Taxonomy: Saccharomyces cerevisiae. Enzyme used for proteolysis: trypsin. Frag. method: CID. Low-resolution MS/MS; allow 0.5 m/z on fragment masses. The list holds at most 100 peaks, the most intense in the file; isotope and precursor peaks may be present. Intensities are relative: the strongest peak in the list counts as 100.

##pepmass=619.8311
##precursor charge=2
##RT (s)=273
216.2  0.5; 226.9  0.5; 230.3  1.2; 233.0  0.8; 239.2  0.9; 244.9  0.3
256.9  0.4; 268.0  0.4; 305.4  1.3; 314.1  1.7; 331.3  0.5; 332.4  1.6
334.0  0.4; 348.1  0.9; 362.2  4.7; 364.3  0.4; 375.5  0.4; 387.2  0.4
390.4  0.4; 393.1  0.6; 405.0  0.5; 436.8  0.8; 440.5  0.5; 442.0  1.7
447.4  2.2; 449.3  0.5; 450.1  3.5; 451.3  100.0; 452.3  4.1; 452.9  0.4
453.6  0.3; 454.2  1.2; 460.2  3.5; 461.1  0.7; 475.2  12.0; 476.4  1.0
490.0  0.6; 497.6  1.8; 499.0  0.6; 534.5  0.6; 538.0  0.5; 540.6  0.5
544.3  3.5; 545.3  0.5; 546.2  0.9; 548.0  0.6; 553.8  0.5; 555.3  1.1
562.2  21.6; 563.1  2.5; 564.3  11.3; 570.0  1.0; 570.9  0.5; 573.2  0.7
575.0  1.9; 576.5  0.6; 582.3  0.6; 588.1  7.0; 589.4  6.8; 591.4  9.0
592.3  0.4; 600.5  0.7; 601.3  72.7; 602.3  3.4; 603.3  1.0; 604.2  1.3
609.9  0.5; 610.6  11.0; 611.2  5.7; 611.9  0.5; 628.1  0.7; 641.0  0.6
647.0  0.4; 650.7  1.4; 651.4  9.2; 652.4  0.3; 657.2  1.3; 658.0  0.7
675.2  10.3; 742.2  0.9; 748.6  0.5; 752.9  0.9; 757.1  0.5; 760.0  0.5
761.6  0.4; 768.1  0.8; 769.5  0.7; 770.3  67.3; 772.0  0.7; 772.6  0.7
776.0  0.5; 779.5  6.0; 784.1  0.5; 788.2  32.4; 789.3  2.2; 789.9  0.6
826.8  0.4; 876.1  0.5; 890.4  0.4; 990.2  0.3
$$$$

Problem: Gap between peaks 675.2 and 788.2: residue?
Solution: The peaks are 113.0 apart, matching leucine or isoleucine (L/I) with residue mass 113.1.

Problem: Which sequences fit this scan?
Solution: [Acetyl]-SDSQQSIK[iTRAQ8plex] (confident)

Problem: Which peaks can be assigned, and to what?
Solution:
mz,ion
451.3,y1
564.3,y2
651.4,y3
779.5,y4
460.2,b4
588.1,b5
675.2,b6
788.2,b7
770.3,b7-H2O
610.6,precursor-H2O++
452.3,y1 isotope
461.1,b4 isotope
652.4,y3 isotope
789.3,b7 isotope

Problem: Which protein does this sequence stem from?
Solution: Elongation factor 3A (YEF3, P16521), residues 2 to 9.